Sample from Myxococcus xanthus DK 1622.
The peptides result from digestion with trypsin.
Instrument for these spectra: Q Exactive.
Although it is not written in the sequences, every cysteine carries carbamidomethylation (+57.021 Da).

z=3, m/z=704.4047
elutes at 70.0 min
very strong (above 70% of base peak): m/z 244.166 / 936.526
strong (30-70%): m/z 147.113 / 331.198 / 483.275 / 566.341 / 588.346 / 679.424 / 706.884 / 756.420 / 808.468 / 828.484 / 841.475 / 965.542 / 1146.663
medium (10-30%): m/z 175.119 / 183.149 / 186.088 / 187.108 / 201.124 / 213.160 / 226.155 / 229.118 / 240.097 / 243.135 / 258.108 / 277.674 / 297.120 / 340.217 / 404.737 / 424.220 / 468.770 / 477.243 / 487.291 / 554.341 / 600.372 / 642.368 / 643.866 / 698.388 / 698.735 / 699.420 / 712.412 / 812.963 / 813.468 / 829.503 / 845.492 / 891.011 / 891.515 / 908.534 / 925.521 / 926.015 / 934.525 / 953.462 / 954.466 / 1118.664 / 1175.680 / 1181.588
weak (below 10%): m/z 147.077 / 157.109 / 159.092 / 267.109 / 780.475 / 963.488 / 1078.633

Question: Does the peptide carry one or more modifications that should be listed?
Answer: No.

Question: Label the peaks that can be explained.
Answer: 147.11 [y1+ +K], 244.17 [y2+ +P], 331.20 [y3+ +S], 487.29 [y5+ +GV], 600.37 [y6+ +L], 828.48 [y8+ +EV], 965.54 [y9+ +H], 483.28 [y9++], 1078.63 [y10+ +L], 1175.68 [y11+ +P], 588.35 [y11++], 566.34 [b6+], 679.42 [b7+ +L], 340.22 [b7++], 808.47 [b8+ +E], 404.74 [b8++], 936.53 [b9+ +Q], 468.77 [b9++], 1146.66 [b11+ +PL], 642.37 [b12++ +H], 706.88 [b13++ +E], 756.42 [b14++ +V], 812.96 [b15++ +L], 841.48 [b16++ +G], 891.01 [b17++ +V], 934.53 [b18++ +S], 226.16 [y2-H2O+], 643.87 [y12-NH3++], 925.52 [b18-H2O++], 926.02 [b18-NH3++], 780.48 [a8+], 908.53 [a9+], 1118.66 [a11+], 698.74 [precursor-NH3+++], 187.11 [int VS], 201.12 [int EV-CO], 213.16 [int VL], 229.12 [int EV], 240.10 [int EQ-H2O], 243.14 [int LE], 258.11 [int EQ], 267.11 [int HE], 477.24 [int PLHE], 813.47 [b15++ isotope], 891.52 [b17++ isotope]

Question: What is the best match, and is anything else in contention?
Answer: RPAGALLEQPLHEVLGVSPK 0.99

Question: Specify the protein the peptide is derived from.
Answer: histidine kinase (mrpA, Q1D246), residues 49 to 68.

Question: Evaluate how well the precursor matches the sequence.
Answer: The m/z calculates to 704.4039, so the error is +1.1 ppm.

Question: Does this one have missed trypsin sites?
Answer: None.

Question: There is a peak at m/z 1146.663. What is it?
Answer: That peak, m/z 1146.663, is b11+: the first 11 residues (RPAGALLEQPL), charge 1+.